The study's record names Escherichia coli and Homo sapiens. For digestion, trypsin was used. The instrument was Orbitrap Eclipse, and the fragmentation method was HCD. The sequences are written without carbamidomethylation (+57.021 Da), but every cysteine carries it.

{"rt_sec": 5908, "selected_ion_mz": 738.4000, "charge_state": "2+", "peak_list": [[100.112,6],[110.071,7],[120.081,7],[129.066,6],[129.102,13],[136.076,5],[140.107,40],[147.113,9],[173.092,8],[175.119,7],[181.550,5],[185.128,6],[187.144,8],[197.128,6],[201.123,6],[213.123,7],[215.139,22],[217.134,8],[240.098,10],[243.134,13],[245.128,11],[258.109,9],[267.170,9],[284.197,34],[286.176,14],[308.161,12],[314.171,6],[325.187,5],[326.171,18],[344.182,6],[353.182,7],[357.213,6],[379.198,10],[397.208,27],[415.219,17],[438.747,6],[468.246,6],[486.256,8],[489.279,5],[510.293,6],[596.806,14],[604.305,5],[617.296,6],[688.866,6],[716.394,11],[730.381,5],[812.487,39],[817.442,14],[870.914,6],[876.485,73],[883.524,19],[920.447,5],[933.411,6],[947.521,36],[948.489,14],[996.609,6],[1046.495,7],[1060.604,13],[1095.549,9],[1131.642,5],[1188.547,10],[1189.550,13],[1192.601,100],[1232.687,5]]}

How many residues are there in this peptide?
13 residues long.

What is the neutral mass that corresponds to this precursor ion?
1474.785 Da [(m/z − 1.00728) × 2].

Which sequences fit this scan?
VK(prop)PFMTGAAEQIK
Assignment confidence: highly likely, 90%

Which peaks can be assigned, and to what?
ion	m/z
y11	1192.601
b2	284.197
y9	948.489
y11 2+	596.806
y1-H2O	129.102
y7	716.394
y10	1095.549
b2-NH3	267.170
y1	147.113
imm F	120.081
y12 2+	688.866

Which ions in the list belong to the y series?
y1, y7, y9, y10, y11 and y12.